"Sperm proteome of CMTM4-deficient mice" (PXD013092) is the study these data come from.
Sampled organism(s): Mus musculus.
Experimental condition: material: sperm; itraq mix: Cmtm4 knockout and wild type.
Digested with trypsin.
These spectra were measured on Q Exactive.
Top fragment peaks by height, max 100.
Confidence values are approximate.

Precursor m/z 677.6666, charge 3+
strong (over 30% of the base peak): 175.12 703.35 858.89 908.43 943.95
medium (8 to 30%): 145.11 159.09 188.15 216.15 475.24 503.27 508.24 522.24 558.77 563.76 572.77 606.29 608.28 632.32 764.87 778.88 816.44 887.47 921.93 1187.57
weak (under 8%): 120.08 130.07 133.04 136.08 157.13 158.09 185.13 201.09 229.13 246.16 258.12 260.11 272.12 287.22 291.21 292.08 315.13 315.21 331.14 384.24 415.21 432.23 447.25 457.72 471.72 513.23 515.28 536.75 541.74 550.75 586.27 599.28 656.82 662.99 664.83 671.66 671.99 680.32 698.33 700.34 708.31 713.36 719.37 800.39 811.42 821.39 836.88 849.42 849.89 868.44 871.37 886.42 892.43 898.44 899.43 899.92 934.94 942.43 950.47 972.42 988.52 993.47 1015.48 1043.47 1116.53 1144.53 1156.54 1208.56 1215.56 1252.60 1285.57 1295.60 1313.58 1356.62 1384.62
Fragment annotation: none made
Putative peptide: no confident match
Observed mass: 2029.978 Da